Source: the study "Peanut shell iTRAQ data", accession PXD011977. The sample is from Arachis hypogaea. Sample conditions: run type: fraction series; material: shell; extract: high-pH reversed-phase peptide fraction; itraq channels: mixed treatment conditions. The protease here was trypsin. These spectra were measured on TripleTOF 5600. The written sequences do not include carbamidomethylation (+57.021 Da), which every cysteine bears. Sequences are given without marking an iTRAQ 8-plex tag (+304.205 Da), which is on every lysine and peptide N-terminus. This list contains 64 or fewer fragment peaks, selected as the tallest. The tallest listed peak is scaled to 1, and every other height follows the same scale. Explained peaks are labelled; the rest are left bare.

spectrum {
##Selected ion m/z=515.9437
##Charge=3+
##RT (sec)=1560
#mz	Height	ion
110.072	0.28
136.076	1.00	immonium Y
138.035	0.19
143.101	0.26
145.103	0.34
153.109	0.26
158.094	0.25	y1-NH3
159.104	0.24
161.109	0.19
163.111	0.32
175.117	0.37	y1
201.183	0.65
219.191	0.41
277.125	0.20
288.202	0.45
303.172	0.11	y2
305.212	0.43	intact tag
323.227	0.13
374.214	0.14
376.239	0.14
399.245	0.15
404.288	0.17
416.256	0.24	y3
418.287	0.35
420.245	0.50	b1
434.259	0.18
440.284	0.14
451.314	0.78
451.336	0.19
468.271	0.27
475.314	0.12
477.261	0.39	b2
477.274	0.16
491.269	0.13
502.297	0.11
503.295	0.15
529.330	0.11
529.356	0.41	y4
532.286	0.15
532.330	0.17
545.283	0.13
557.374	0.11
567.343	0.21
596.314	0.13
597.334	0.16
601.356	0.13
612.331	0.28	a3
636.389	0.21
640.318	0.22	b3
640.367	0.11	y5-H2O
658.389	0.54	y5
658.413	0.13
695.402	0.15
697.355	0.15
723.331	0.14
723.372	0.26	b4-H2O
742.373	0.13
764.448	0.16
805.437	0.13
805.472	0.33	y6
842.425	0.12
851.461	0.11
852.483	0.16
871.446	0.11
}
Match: DGYTFELIQR
Conf.: firm, 99%
Elemental formula: C63[13C]7H108N17[15N]O21; Theoretical neutral mass: 1544.8142 Da; Mass error: -3.2 ppm; Cleavages seen: 9 of 9; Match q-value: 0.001; Cleavage: one end was not made by the enzyme; Order not fixed by the main ion series: none